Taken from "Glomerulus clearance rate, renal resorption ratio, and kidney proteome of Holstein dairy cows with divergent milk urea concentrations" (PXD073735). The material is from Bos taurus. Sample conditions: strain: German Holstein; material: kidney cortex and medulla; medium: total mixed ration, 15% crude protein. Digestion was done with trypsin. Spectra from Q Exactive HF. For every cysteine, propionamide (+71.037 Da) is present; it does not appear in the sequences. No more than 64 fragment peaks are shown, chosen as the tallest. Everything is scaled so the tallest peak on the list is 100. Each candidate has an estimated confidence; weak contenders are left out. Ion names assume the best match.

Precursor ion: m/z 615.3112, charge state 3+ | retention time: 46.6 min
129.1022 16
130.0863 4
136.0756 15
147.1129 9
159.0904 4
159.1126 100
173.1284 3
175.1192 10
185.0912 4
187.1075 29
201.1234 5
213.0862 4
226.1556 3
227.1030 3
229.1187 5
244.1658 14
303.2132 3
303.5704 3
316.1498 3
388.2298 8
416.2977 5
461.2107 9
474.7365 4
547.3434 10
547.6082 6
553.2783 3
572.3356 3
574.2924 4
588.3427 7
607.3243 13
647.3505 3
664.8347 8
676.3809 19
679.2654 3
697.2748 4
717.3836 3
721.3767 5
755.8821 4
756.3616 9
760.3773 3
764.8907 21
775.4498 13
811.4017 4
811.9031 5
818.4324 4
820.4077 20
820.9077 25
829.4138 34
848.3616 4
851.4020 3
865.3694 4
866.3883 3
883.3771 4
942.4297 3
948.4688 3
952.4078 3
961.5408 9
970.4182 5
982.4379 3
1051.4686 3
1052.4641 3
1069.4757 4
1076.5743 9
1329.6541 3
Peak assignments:
| m/z | ion |
|---|---|
| 129.1022 | y1-H2O+ |
| 130.0863 | y1-NH3+ |
| 147.1129 | y1+ |
| 159.1126 | a2+ |
| 173.1284 | internal-SL-CO |
| 187.1075 | b2+ |
| 201.1234 | internal-SL |
| 229.1187 | internal-VE |
| 303.2132 | y2+ |
| 316.1498 | b3+ |
| 388.2298 | y6++ |
| 416.2977 | y3+ |
| 547.3434 | y4+ |
| 553.2783 | y14+++ |
| 607.3243 | y10++ |
| 664.8347 | y11++ |
| 676.3809 | y5+ |
| 721.3767 | y12++ |
| 755.8821 | y13-H2O++ |
| 764.8907 | y13++ |
| 775.4498 | y6+ |
| 820.4077 | y14-H2O++ |
| 820.9077 | y14-NH3++ |
| 829.4138 | y14++ |
| 865.3694 | b8-H2O+ |
| 883.3771 | b8+ |
| 952.4078 | b9-H2O+ |
| 961.5408 | y8+ |
| 970.4182 | b9+ |
| 1051.4686 | b10-H2O+ |
| 1052.4641 | b10-H2O+ isotope |
| 1069.4757 | b10+ |
| 1076.5743 | y9+ |
Best match: SVESLDHDSVVEMIRK, probability 0.99
Modifications: none; Calculated mass: 1842.9146 Da; Error: -1.5 ppm; Intensity explained: 73%; Protein's organism: Bos taurus; Residues the ladder does not order: S1-V2